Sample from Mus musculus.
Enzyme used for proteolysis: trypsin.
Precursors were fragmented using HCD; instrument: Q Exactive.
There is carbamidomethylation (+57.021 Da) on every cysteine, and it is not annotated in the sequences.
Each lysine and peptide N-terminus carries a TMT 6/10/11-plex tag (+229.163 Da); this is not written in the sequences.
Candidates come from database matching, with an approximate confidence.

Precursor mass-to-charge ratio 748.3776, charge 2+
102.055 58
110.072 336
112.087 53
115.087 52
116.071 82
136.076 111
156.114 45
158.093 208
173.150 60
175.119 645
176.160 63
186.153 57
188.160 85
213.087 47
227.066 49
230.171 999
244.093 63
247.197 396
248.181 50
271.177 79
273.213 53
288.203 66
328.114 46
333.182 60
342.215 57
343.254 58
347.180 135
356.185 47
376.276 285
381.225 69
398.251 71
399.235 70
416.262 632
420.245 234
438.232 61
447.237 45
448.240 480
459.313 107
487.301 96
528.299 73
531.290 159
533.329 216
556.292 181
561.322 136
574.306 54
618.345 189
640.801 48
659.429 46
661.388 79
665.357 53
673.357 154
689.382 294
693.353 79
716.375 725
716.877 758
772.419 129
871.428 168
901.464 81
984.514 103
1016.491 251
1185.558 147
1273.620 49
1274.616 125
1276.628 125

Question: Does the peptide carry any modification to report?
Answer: Yes, namely dioxidation on W1 and oxidation on M5.

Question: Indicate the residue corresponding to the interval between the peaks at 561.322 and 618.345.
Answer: A difference of 57.023 is observed; it matches glycine (G), residue mass 57.021.

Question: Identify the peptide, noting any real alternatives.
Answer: W(+31.99)IGAM(+15.99)EDQLR
Certainty: 90%
Close rivals: none

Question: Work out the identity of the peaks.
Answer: 230.171 tag ion; 716.877 precursor-CH4SO++ 13C; 716.375 precursor-CH4SO++; 175.119 y1; 416.262 y3; 448.240 b1; 689.382 b4; 1016.491 b7-CH4SO; 420.245 a1; 533.329 a2; 158.093 y1-NH3; 618.345 b3; 871.428 y8-CH4SO; 531.290 y4; 561.322 b2; 772.419 b5-CH4SO; 984.514 y9-CH4SO; 901.464 b6-CH4SO; 271.177 y2-NH3; 661.388 a4; 398.251 y3-H2O; 399.235 y3-NH3; 288.203 y2; 102.055 immonium E; 112.087 immonium R-NH3

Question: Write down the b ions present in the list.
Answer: b1, b2, b3 and b4.

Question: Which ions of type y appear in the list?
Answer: y1, y2, y3 and y4.

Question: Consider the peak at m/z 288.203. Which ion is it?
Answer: That's y2 at m/z 288.203, in other words the last 2 residues (LR), charge 1+.